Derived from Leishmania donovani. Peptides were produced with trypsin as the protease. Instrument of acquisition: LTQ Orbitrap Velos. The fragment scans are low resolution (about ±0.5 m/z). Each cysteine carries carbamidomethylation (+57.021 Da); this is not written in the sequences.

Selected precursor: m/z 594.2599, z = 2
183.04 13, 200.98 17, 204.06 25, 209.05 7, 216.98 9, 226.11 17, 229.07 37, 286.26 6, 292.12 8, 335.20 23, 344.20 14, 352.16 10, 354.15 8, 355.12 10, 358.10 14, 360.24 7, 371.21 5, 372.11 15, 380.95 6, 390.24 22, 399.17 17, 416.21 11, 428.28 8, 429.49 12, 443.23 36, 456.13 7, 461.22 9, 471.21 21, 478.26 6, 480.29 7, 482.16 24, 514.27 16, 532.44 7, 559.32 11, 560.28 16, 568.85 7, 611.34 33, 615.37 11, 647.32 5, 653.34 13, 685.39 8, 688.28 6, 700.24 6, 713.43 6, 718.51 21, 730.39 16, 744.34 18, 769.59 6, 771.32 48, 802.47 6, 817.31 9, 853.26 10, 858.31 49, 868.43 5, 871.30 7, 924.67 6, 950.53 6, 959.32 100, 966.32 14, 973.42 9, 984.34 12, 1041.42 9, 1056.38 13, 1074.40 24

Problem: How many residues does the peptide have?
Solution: 10 residues long.

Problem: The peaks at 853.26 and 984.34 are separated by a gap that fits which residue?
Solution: The separation is 131.08, consistent with methionine (M) at residue mass 131.04.

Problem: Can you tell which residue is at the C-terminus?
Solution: K, that is, lysine.

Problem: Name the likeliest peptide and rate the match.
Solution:
  IDTSCEFMGK (0.99)

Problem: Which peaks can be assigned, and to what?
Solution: 204.06 (y2+); 335.20 (y3+); 482.16 (y4+); 611.34 (y5+); 771.32 (y6+); 858.31 (y7+); 959.32 (y8+); 480.29 (y8++); 1074.40 (y9+); 229.07 (b2+); 853.26 (b7+); 984.34 (b8+); 1041.42 (b9+); 1056.38 (y9-H2O+); 399.17 (b4-H2O+); 688.28 (b6-H2O+); 966.32 (b8-H2O+)

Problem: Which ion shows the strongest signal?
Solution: m/z 959.32: y8+, the last 8 residues (TSCEFMGK), charge 1+.

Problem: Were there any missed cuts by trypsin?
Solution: No missed cleavages.

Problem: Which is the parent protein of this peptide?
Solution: Isopentenyl-diphosphate delta-isomerase (Type II), putative (CGC20_14125, A0A3Q8IQB4), residues 58 to 67.

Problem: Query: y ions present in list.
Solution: y2, y3, y4, y5, y6, y7, y8 and y9.